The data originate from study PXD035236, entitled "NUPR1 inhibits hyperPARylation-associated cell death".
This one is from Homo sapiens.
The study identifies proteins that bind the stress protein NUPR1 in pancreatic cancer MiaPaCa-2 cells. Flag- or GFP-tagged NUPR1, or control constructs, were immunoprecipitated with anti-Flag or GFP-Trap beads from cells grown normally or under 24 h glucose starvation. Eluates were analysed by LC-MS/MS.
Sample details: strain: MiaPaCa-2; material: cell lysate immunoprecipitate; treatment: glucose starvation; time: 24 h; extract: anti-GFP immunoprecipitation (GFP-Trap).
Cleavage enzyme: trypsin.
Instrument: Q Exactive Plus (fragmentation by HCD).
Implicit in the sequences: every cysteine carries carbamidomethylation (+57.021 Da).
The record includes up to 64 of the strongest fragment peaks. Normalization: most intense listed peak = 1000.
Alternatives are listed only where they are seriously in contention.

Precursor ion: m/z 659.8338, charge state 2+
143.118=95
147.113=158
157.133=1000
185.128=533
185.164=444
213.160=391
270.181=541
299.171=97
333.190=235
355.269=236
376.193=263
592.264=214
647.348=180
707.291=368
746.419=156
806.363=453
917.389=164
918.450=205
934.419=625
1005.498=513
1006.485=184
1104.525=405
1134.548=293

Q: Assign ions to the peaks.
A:
- y1 +K, 147.113
- y2 +W, 333.190
- y5 +NTV, 647.348
- y6 +V, 746.419
- y9 +SGD, 1005.498
- y10 +E, 1134.548
- b2 +AL, 185.128
- a2, 157.133

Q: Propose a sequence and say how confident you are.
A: {"ALESGDVNTVWK": "high"}

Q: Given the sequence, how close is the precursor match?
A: Error in ppm: -2.6 (calculated m/z 659.8355).

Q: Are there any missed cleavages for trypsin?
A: It has none.

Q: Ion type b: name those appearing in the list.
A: b2.

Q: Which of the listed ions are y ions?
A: y1, y2, y5, y6, y9 and y10.